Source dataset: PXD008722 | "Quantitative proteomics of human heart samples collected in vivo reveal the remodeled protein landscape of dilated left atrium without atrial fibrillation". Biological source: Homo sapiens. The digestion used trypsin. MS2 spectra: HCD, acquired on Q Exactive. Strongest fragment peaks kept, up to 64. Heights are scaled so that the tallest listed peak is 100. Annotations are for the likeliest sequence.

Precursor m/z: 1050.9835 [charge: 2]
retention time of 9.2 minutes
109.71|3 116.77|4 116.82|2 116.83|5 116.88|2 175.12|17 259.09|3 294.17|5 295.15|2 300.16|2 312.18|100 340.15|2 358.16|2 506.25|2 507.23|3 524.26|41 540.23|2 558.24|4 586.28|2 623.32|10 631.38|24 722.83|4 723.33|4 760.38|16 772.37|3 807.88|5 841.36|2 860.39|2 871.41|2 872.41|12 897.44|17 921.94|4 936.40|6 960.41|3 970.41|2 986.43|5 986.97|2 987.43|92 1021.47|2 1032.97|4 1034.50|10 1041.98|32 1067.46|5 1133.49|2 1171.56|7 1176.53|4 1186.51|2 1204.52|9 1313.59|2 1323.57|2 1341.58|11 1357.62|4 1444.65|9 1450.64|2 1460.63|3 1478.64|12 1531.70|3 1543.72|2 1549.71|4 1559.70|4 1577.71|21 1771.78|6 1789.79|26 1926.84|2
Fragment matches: y1 +R (175.12); y2 +H (312.18); y4 +PD (524.26); y5 +V (623.32); y6 +H (760.38); y7 +H (897.44); y8 +H (1034.50); y9 +H (1171.56); y9²⁺ (586.28); y11 +GE (1357.62); y12 +S (1444.65); y12²⁺ (722.83); y13 +V (1543.72); y13²⁺ (772.37); y14²⁺ +A (807.88); y15²⁺ +E (872.41); y16²⁺ +V (921.94); b2 +EE (259.09); b3 +V (358.16); b5 +EA (558.24); b10 (1067.46); b11 +H (1204.52); b12 +H (1341.58); b13 +H (1478.64); b14 +V (1577.71); b16 +PD (1789.79); b17 +H (1926.84); y2-H2O (294.17); y2-NH3 (295.15); y4-H2O (506.25); y4-NH3 (507.23); b3-H2O (340.15); b5-H2O (540.23); b11-H2O (1186.51); b12-H2O (1323.57); b13-H2O (1460.63); b14-H2O (1559.70); b16-H2O (1771.78); a11 (1176.53); a12 (1313.59); a13 (1450.64); a14 (1549.71); precursor-H2O²⁺ (1041.98); internal-VEA (300.16); y12²⁺+i (723.33)
Leading candidate: EEVEAVSGEHHHHVPDHR
Estimated confidence: secure
Not ruled out: n/a
Mods: none | Calculated monoisotopic mass: 2099.9522 Da | Precursor error: +0.1 ppm | Intensity explained: 73% | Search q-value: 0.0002 | Protein: Sarcoplasmic reticulum histidine-rich calcium-binding protein (HRC, P23327) | Residues: 327-344 | Taxon: Homo sapiens | Measured neutral mass: 2099.952 Da